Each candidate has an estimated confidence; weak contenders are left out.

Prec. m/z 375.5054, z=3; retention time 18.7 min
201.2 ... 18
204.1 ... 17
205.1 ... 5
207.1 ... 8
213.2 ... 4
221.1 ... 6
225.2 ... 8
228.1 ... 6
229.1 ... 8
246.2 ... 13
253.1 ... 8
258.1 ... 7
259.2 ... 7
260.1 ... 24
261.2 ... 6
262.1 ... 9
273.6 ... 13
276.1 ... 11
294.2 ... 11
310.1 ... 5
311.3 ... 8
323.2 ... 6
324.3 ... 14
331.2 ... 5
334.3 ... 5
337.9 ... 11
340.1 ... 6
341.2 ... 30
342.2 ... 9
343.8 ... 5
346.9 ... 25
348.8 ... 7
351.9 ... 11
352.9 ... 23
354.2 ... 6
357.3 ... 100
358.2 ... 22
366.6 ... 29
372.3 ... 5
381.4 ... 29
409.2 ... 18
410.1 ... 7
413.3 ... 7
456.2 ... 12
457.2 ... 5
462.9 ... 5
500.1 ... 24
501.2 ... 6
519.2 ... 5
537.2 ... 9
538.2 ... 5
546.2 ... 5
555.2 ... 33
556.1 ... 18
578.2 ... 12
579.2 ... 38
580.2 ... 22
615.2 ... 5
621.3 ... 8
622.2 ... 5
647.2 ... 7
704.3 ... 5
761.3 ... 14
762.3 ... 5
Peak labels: 276.1 = y2 | 413.3 = y3 | 207.1 = y3++ | 500.1 = y4 | 647.2 = y5 | 324.3 = y5++ | 704.3 = y6 | 352.9 = y6++ | 761.3 = y7 | 381.4 = y7++ | 462.9 = y8++ | 201.2 = b2 | 258.1 = y2-H2O | 501.2 = y4 13C | 762.3 = y7 13C
Hits:
  EAYGGFSHEK (99%)
PTMs: none
Elemental formula: C50H69N13O17
Calculated monoisotopic mass: 1123.4934 Da
Mass error: +0.8 ppm
Cleavages seen: 7 of 9
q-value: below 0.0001
Protein: UPF0750 membrane protein YdeO (ydeO, P96672)
Location: 233-242
Species: Bacillus subtilis
Precursor neutral mass: 1123.494 Da
Residues whose order the peaks leave open: E1-A2, E9-K10

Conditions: The sample comes from Bacillus subtilis subsp. subtilis NCIB 3610 = ATCC 6051 = DSM 10. enzyme=trypsin. Precursors were fragmented using HCD. Fragment m/z values are accurate only to about 0.5.